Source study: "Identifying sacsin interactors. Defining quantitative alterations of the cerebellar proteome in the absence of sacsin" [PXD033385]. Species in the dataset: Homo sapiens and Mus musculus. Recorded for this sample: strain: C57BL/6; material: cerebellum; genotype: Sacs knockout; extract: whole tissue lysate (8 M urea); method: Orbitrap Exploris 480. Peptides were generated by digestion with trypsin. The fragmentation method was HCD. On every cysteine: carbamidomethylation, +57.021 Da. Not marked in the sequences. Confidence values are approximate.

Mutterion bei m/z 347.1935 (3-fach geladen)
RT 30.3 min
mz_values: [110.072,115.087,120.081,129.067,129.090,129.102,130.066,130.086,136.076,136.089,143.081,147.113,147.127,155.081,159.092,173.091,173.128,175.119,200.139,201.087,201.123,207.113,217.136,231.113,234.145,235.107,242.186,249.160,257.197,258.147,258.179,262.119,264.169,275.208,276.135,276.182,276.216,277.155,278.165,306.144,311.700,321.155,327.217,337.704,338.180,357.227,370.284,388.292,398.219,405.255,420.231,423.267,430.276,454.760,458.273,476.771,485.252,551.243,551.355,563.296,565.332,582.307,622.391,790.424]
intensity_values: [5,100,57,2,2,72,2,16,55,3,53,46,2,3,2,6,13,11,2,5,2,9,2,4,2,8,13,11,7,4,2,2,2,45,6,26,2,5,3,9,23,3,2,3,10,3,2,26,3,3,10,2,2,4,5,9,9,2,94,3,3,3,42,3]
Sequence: SLRTPFYR 99%
Mods: none | Molecular formula: C48H74N14O12 | Theoretical neutral mass: 1038.5611 Da | Precursor mass error: -2.3 ppm | Explained intensity: 22% | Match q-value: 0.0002 | Precursor neutral mass: 1038.559 Da
Identified fragments:
120.081 → immonium F
136.076 → immonium Y
173.128 → a2
175.119 → y1
201.123 → b2
278.165 → b5^2
321.155 → y2-NH3
338.180 → y2
357.227 → b3
420.231 → y6^2
430.276 → a4
458.273 → b4
476.771 → y7^2
485.252 → y3
582.307 → y4